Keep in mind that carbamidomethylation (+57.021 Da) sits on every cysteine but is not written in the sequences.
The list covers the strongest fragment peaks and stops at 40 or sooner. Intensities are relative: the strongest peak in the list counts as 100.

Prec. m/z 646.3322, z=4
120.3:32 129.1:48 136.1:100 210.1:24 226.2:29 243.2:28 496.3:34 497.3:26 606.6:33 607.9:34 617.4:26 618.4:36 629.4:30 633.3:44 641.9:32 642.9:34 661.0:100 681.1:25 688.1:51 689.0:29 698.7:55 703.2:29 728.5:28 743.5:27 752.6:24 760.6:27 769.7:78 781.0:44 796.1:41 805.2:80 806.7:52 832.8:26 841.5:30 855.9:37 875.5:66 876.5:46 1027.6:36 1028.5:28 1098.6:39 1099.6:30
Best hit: NKPGVYTDVAYYLAWIREHTVS 99%
PTMs: none
Elemental formula: C120H176N30O34
Theoretical neutral mass: 2581.2965 Da
Explained intensity: 50%
Bonds covered: 11 of 21
Species: Homo sapiens
Stretches of unproven order: N1-K2, P3-V5, Y6-D8, R17-S22
Fragment assignments: 136.1 imm Y | 226.2 b2-17 | 243.2 b2 | 496.3 b5 | 606.6 y10^2+ | 641.9 p-18^4+ | 688.1 y11^2+ | 728.5 y6 | 760.6 b7 or y12-18^2+ | 769.7 y12^2+ | 781.0 y20^3+ | 805.2 y13^2+ | 841.5 y7 | 875.5 b8 | 876.5 b8 isotope | 1027.6 y8 | 1098.6 y9 | 1099.6 y9 isotope

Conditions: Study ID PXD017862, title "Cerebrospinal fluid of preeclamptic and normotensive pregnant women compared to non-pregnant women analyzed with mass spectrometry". The sample was taken from Homo sapiens. Sample conditions: material: cerebrospinal fluid. The peptides come from proteins digested with trypsin. Note that the instrument was Orbitrap Fusion Lumos. Fragment masses are of low resolution, good to about 0.5 m/z.